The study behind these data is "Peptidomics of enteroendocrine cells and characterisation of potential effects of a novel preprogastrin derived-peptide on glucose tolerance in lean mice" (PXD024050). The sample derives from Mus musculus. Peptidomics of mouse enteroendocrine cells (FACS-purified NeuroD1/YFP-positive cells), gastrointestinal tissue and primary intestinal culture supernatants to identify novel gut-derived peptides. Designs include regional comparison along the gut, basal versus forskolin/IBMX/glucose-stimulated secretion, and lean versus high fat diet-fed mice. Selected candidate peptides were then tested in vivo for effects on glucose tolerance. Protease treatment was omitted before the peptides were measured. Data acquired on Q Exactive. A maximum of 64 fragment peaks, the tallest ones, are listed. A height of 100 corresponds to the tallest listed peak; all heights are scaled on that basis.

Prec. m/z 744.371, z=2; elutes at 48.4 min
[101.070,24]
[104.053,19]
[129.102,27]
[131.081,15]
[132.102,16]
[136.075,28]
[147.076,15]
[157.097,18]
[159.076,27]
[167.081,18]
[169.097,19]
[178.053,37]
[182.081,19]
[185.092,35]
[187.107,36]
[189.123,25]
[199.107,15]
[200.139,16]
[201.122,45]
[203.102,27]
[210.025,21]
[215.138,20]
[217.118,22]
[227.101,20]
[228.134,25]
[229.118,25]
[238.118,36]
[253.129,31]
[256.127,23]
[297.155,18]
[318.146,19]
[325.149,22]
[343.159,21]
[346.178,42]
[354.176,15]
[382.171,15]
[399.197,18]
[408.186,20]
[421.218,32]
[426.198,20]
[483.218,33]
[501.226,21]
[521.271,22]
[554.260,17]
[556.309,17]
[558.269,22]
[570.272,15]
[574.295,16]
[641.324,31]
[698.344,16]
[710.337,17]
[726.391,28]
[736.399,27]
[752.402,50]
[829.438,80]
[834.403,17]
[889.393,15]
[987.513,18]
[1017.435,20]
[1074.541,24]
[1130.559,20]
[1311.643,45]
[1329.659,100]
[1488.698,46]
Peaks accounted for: 132.102 y1 | 189.123 y2 | 829.438 y8 | 987.513 y10 | 1074.541 y11 | 1329.659 y14 | 159.076 b2 | 256.127 b3 | 343.159 b4 | 501.226 b6 | 1311.643 y14-H2O | 238.118 b3-H2O | 325.149 b4-H2O | 483.218 b6-H2O | 131.081 a2 | 228.134 a3 | 641.324 int PNKETA
Peptide call: SAPSASGTPNKETAGL, confident
Modified residues: none; Molecular formula: C61H102N18O25; Calculated monoisotopic mass: 1486.7264 Da; Organism: Mus musculus; Precursor neutral mass: 1486.727 Da